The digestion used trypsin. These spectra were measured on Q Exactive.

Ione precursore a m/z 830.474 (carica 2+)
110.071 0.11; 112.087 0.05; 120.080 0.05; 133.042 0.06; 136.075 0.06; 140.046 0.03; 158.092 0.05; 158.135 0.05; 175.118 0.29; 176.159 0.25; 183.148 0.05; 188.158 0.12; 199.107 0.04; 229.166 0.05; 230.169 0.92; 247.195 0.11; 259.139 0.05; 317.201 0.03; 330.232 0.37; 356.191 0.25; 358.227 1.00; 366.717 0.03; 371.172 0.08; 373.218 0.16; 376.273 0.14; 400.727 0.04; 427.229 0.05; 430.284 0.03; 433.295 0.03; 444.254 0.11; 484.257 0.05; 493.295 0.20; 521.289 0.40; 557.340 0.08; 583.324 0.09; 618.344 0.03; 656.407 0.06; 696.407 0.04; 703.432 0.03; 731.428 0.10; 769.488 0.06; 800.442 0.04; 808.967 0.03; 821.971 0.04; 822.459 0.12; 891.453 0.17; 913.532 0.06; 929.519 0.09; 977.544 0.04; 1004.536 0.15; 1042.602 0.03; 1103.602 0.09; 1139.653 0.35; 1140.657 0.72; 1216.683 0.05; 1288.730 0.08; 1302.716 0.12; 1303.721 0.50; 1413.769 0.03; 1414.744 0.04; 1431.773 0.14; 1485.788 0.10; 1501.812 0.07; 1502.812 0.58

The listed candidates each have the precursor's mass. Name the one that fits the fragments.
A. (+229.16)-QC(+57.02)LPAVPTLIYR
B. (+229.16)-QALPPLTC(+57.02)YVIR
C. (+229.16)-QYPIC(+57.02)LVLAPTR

(+229.16)-QYPIC(+57.02)LVLAPTR, listed as C.

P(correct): 99%
Peak annotations:
  175.118 y1
  373.218 y3
  444.254 y4
  557.340 y5
  656.407 y6
  769.488 y7
  929.519 y8
  1042.602 y9
  1139.653 y10
  1302.716 y11
  358.227 b1
  521.289 b2
  618.344 b3
  731.428 b4
  891.453 b5
  1004.536 b6
  1103.602 b7
  1216.683 b8
  158.092 y1-NH3
  259.139 y2-NH3
  356.191 y3-NH3
  427.229 y4-NH3
  330.232 a1
  493.295 a2
  703.432 a4
  199.107 int(PT)
  371.172 int(PIC(+57.02))
  484.257 int(PIC(+57.02)L)
  583.324 int(PIC(+57.02)LV)
  696.407 int(PIC(+57.02)LVL)
  112.087 imm. R-NH3
  133.042 imm. C(cam)
  136.075 imm. Y
  230.169 cleaved tag